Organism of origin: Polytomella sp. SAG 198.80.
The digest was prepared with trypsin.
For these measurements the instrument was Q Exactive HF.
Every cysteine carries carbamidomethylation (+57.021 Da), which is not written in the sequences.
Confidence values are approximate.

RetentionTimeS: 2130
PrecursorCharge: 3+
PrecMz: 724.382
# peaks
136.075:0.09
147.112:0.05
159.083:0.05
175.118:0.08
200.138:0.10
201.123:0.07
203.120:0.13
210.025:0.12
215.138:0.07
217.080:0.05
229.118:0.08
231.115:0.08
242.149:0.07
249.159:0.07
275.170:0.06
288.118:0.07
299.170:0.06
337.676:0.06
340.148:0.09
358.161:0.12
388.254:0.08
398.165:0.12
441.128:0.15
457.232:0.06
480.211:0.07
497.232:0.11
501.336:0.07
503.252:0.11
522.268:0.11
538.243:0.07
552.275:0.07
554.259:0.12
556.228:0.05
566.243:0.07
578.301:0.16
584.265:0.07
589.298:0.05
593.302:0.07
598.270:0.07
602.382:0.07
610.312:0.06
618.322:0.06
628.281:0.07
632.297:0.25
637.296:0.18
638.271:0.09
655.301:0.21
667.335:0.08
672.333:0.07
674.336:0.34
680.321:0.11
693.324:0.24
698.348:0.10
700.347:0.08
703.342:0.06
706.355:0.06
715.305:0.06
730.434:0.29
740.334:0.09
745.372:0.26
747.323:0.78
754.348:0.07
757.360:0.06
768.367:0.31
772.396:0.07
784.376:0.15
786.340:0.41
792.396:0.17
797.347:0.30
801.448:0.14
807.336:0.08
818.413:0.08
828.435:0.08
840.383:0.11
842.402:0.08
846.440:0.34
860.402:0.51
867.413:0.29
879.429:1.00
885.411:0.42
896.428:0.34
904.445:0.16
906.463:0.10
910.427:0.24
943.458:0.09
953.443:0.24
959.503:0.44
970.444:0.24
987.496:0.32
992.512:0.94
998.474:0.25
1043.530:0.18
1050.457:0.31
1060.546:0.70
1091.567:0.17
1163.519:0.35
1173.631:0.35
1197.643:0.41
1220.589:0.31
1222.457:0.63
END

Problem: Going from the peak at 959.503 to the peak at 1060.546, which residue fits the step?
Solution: The peaks are 101.043 apart, matching threonine (T) with residue mass 101.048.

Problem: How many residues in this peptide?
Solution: The peptide is 21 residues long.

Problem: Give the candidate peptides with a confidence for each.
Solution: MVASPDGQVIITNDGATILQK (very strong)

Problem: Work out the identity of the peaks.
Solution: y10 = 1060.546 | y9 = 959.503 | b9 = 885.411 | b8 = 786.340 | y11 = 1173.631 | y7 = 730.434 | b10 = 998.474 | y10-17 = 1043.530 | a2 = 203.120 | internal PDGQ = 398.165 | internal PDGQV = 497.232 | y10-17(2+) = 522.268 | y8-17 = 828.435 | b2 = 231.115 | y3 = 388.254 | y5 = 602.382 | y4 = 501.336 | internal PDGQVI = 610.312 | y2 = 275.170 | y1 = 147.112

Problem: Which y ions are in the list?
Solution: y1, y2, y3, y4, y5, y7, y9, y10 and y11.

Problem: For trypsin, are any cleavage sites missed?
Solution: Missed cleavages: none.

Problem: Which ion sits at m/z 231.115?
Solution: Peak m/z 231.115 -> b2: the first 2 residues (MV), charge 1+.